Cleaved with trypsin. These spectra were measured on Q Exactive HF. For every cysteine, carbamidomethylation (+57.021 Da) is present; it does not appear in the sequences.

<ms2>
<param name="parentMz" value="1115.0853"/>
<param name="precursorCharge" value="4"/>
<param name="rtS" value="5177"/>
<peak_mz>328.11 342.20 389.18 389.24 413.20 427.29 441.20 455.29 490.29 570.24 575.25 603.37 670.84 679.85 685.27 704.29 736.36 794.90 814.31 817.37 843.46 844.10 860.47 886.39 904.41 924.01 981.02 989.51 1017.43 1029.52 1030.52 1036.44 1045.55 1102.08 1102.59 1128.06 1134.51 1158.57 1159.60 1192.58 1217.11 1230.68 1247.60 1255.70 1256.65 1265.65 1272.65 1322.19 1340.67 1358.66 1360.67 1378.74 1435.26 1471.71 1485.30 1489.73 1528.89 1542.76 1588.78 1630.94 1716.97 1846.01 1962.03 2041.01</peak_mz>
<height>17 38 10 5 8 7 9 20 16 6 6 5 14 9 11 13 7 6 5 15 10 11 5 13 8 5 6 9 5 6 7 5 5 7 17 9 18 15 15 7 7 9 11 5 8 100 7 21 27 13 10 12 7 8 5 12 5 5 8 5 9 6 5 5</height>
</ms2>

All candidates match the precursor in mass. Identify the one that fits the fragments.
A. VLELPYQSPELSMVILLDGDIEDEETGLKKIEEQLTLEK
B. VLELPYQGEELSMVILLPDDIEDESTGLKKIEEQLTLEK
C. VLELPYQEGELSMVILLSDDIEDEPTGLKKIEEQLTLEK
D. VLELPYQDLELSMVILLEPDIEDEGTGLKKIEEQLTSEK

VLELPYQGEELSMVILLPDDIEDESTGLKKIEEQLTLEK, choice B. How many b and y ions match? 11 for A, 28 for B, 21 for C and 3 for D.

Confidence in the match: 0.99
Matched peaks: y(3)+ = 389.24, y(4)+ = 490.29, y(5)+ = 603.37, y(7)+ = 860.47, y(8)+ = 989.51, y(9)+ = 1102.59, y(10)+ = 1230.68, y(13)+ = 1528.89, y(15)+ = 1716.97, y(16)+ = 1846.01, y(17)++ = 981.02, y(18)++ = 1045.55, y(19)++ = 1102.08, y(20)++ = 1159.60, y(21)++ = 1217.11, y(22)++ = 1265.65, y(22)+++ = 844.10, y(23)++ = 1322.19, y(24)++ = 1378.74, y(25)++ = 1435.26, b(3)+ = 342.20, b(4)+ = 455.29, b(7)+ = 843.46, b(9)+ = 1029.52, b(10)+ = 1158.57, b(12)+ = 1358.66, b(13)+ = 1489.73, b(14)+ = 1588.78, y(22)-H2O++ = 1256.65, b(12)-H2O+ = 1340.67, b(13)-H2O+ = 1471.71, a(4)+ = 427.29, int. PDD = 328.11, int. PYQ = 389.18, int. LPDD = 441.20, int. PDDIE = 570.24, int. PYQGE = 575.25, int. PDDIED = 685.27, int. PYQGEE = 704.29, b(9)+ isotope = 1030.52